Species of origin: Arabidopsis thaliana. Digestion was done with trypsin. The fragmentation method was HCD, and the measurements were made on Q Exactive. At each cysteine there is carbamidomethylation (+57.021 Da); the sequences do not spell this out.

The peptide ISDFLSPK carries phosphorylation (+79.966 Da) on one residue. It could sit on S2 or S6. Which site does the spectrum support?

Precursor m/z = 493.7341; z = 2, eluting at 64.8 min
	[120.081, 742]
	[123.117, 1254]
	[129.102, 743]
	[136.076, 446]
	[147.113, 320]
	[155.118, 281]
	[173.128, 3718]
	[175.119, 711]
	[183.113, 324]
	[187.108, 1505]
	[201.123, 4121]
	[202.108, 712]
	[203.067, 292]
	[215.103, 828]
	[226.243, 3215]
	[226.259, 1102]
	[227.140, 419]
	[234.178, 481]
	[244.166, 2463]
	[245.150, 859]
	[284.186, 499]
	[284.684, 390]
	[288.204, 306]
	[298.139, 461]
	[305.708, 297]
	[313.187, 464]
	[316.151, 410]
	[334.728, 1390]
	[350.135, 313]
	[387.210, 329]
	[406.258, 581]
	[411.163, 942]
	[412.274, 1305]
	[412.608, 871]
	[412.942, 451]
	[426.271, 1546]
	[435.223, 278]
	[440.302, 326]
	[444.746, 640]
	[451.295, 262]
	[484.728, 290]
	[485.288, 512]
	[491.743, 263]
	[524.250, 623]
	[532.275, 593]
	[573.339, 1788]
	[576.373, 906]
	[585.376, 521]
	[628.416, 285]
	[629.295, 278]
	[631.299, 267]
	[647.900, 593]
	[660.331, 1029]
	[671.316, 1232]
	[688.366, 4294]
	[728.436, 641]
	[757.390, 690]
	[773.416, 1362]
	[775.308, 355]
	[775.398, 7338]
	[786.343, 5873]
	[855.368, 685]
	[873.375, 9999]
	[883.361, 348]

The position is S6, as in ISDFLS(ph)PK. When tested against b(2) at 201.123, y(5) at 671.316 and y(6) at 786.343, the placement at S6 holds and the placement at S2 does not.

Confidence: 99%
Fragment annotation: 120.081 [imm(F)]; 129.102 [y(1)-H2O]; 147.113 [y(1)]; 173.128 [a(2)]; 183.113 [b(2)-H2O]; 201.123 [b(2)]; 203.067 [int(SD)]; 227.140 [y(2)-NH3]; 244.166 [y(2)]; 298.139 [b(3)-H2O]; 313.187 [y(3)-H3PO4]; 316.151 [b(3)]; 350.135 [int(SDF)]; 411.163 [y(3)]; 426.271 [y(4)-H3PO4]; 444.746 [p-H3PO4++]; 484.728 [p-H2O++]; 524.250 [y(4)]; 573.339 [y(5)-H3PO4]; 671.316 [y(5)]; 688.366 [y(6)-H3PO4]; 775.398 [y(7)-H3PO4]; 786.343 [y(6)]; 855.368 [y(7)-H2O]; 873.375 [y(7)]